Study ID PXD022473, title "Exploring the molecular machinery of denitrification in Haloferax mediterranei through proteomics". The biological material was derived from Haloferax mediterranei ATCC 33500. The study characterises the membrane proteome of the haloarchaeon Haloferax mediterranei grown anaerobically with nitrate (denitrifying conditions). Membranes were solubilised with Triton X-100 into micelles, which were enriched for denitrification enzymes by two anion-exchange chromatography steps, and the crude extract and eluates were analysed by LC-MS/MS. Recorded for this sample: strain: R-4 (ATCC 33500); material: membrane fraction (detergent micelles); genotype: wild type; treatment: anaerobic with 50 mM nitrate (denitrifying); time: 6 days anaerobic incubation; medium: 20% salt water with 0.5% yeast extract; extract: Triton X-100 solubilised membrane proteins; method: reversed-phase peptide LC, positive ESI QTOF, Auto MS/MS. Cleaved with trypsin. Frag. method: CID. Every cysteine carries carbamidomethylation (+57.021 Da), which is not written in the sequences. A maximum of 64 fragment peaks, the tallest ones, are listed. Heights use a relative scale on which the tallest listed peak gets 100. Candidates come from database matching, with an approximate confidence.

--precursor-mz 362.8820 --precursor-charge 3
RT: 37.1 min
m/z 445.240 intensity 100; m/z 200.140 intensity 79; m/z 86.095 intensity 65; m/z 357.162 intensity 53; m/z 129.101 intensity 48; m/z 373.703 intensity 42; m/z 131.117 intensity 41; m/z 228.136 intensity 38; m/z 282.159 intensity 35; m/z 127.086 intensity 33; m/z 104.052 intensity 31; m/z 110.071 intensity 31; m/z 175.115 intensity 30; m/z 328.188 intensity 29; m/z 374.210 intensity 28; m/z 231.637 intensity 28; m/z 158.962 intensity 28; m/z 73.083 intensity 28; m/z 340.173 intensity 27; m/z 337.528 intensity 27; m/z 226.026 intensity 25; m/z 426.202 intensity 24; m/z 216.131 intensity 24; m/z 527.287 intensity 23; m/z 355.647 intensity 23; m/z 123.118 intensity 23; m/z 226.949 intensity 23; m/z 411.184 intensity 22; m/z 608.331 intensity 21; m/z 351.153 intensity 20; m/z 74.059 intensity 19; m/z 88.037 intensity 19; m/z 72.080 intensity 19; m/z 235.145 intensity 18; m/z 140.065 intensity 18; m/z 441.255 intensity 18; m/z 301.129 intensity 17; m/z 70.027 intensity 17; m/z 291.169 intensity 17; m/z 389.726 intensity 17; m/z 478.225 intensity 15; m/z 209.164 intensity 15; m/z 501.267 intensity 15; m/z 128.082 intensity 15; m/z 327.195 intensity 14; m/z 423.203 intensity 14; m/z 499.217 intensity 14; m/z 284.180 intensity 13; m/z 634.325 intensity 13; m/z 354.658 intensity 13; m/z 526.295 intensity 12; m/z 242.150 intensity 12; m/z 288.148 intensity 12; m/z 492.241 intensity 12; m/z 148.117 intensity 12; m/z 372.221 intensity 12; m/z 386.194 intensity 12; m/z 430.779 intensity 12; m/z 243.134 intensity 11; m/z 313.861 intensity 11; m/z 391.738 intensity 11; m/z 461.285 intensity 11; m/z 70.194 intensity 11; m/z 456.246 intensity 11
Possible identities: {"NIIQGVK(+43.01)GSK": 0.60, "NIIQGVKGSK(+43.01)": 0.30}
The fragments leave the site open.
From protein: Phosphate ABC transporter periplasmic substrate-binding protein (pstS2, I3R759); Organism: Haloferax mediterranei; Measured neutral mass: 1085.624 Da
Fragment annotation for the first candidate: 72.080 Imm-V, 74.059 y1 2+, 86.095 Imm-L/I, 129.101 y1-H2O, 200.140 a2, 216.131 y2-H2O, 228.136 b2, 231.637 y4 2+, 291.169 y3, 389.726 b7-H2O 2+, 445.240 y4-NH3, 526.295 b5, 608.331 b6-NH3